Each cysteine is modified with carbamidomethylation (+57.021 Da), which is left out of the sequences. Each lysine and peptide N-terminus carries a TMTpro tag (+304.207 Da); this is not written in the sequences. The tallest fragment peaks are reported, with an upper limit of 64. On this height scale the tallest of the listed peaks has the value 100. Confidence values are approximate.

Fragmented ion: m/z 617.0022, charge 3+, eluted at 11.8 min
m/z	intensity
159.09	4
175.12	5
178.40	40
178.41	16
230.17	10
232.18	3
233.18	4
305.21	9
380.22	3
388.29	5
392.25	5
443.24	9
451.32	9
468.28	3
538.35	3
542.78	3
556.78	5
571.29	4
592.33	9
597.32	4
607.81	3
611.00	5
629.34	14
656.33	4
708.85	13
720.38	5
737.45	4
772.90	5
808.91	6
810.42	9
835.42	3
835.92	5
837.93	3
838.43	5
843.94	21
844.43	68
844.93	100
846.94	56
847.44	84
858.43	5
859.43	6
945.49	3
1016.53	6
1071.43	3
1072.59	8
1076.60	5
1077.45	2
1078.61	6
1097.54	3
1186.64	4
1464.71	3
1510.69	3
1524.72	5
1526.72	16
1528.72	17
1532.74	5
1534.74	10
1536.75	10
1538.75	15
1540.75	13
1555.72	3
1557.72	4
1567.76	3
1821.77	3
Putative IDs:
- SAEAGIAGEAQSK, carrying a sodium ion in place of a proton (+21.982 Da) at an undetermined site | 40%
Ions assigned: y1+ = 451.32 | y2+ = 538.35 | y4+ = 737.45 | y6+ = 945.49 | y7+ = 1016.53 | y9+ = 1186.64 | y10++ = 629.34 | b1+ = 392.25 | b3+ = 592.33 | b5+ = 720.38 | p-H2O+++ = 611.00 | whole tag = 305.21

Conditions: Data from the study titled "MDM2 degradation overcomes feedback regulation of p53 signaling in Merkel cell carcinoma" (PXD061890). Source organism: Homo sapiens. Proteins were proteolysed with trypsin. These are HCD spectra acquired on Orbitrap Fusion Lumos.